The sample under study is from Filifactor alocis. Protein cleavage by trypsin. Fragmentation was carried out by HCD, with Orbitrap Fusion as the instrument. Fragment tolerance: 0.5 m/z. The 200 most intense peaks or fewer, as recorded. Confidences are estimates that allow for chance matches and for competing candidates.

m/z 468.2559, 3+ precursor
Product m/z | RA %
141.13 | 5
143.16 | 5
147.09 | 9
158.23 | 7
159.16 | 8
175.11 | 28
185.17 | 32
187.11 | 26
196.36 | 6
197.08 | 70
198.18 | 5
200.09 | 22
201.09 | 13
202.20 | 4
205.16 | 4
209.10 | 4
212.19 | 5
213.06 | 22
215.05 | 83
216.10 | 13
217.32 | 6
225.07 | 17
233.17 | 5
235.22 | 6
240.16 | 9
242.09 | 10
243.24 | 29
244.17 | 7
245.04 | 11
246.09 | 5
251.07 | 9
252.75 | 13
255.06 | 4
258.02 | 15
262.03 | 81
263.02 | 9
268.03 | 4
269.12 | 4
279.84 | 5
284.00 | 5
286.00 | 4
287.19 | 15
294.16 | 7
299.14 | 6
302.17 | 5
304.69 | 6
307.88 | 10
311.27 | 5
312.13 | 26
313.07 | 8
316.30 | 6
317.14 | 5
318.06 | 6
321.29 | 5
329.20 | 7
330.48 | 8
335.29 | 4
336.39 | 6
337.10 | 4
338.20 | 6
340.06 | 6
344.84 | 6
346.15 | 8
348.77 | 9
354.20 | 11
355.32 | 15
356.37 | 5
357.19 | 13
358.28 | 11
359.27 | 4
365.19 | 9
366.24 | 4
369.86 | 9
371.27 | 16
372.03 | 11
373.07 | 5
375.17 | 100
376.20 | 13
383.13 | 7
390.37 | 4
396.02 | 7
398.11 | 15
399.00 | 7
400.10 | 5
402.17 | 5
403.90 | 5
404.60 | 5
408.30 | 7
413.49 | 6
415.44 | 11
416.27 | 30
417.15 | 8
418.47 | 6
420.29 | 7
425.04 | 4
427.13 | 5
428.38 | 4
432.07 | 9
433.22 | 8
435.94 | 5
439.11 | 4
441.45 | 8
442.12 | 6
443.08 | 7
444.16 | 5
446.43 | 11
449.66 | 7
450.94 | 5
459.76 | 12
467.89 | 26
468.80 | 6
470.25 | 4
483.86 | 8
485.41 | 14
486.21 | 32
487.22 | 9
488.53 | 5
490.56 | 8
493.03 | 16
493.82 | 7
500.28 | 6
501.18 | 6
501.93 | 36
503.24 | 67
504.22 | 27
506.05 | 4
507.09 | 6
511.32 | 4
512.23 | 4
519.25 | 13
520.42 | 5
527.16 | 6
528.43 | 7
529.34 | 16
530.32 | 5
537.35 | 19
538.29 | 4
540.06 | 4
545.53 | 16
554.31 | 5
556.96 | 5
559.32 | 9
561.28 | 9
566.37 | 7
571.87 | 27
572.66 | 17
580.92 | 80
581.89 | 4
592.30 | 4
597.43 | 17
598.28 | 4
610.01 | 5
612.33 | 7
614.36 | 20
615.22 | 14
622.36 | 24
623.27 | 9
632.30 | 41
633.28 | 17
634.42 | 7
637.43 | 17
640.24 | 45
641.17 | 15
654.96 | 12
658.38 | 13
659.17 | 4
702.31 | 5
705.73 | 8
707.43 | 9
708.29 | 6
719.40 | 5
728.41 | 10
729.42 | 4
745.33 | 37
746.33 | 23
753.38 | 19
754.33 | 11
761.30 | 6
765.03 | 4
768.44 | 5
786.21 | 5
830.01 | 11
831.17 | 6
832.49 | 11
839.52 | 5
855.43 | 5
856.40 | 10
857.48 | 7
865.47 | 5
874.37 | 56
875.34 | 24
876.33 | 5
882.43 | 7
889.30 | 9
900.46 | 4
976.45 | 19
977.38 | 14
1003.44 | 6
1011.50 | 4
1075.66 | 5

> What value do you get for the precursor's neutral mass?
M = (m/z − 1.00728) × 3 = 1401.746 Da.

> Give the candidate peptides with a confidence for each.
ELSAKELEQISR
Conf.: 0.99

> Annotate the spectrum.
m/z 375.17: y3+
m/z 215.05: a2+
m/z 262.03: y2+
m/z 580.92: y10++
m/z 503.24: y4+
m/z 874.37: y7+
m/z 640.24: b6-H2O+
m/z 632.30: y5+
m/z 745.33: y6+
m/z 501.93: y8++
m/z 486.21: y4-NH3+
m/z 175.11: y1+
m/z 504.22: y4+ 13C
m/z 312.13: b3-H2O+
m/z 875.34: y7+ 13C
m/z 746.33: y6+ 13C
m/z 753.38: b7-H2O+
m/z 537.35: y9++
m/z 633.28: y5+ 13C
m/z 225.07: b2-H2O+
m/z 637.43: y11++
m/z 529.34: b5+
m/z 641.17: b6-H2O+ 13C
m/z 357.19: y3-H2O+
m/z 658.38: b6+
m/z 376.20: y3+ 13C
m/z 245.04: y2-NH3+
m/z 754.33: b7-H2O+ 13C
m/z 487.22: y4-NH3+ 13C
m/z 530.32: b5+ 13C
m/z 900.46: b8+

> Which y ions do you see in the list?
y1, y2, y3, y4, y5, y6, y7, y8, y9, y10 and y11.

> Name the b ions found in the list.
b5, b6 and b8.

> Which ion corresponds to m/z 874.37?
m/z 874.37 is labelled y7+, which refers to the last 7 residues (ELEQISR), charge 1+.